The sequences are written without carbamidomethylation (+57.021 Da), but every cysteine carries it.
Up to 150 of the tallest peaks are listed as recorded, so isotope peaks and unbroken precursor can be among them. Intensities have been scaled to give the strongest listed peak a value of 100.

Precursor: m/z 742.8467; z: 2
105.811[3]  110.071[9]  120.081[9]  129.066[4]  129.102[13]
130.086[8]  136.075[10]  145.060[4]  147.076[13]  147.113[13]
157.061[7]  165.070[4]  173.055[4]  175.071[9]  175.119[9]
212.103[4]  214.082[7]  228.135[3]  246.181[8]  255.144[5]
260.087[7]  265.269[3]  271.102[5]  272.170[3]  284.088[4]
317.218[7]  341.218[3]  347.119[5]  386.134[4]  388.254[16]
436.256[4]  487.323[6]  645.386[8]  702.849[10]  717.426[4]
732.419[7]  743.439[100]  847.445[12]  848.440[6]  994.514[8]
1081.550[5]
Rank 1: SSGDGSFDSSAVAAVK
Chance of being right: 99%
Monoisotopic mass: 1483.6791 Da | Share of listed intensity explained: 51% | Cleavages seen: 12 of 15 | Neutral mass: 1483.679 Da | Residues the ladder does not order: G3-D4, S10-A11
Peak annotations: y_4 388.254 | y_1-H2O 129.102 | y_1 147.113 | a_2 147.076 | y_9 847.445 | imm(F) 120.081 | b_2 175.071 | y_2 246.181 | y_1-NH3 130.086 | y_7 645.386 | y_10 994.514 | b_3-H2O 214.082 | int SGD 260.087 | b_2-H2O 157.061 | y_3 317.218 | y_8 732.419 | y_5 487.323 | y_9 M+1 848.440 | b_4 347.119 | y_11 1081.550 | int SG 145.060 | b_5-H2O 386.134 | int GD 173.055 | int VAAV 341.218

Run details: Protease for the digest: trypsin. Instrument and fragmentation method: Q Exactive, HCD.